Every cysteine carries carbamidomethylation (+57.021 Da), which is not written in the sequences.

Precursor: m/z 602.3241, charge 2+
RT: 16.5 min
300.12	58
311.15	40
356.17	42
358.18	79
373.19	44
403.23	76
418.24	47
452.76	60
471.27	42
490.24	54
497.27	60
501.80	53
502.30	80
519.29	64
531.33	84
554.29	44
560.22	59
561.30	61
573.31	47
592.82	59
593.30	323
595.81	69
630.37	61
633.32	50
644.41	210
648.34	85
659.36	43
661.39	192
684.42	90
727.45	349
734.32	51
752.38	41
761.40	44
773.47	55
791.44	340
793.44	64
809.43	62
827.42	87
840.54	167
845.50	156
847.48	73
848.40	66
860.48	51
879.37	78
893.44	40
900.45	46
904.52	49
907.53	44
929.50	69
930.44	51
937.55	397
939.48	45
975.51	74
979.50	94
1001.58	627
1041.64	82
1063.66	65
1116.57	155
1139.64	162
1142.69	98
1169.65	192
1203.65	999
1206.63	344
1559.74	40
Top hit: SDPIM(ox)LLKDR
Confidence in the match: secure, 99%
PTMs: oxidation on M5
Explained intensity: 24%
Neutral mass: 1202.634 Da
Explained peaks:
m/z 300.12: b3
m/z 418.24: y3
m/z 452.76: y7^2
m/z 531.33: y4
m/z 644.41: y5
m/z 727.45: y6-CH4SO
m/z 791.44: y6
m/z 904.52: y7
m/z 1001.58: y8

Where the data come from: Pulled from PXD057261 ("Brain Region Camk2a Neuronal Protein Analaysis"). The sample under study is from Mus musculus. Experimental condition: extract: BONCAT-labelled protein enrichment (DBCO beads). Digestion enzyme: trypsin. The experiment used timsTOF Pro as its mass spectrometer.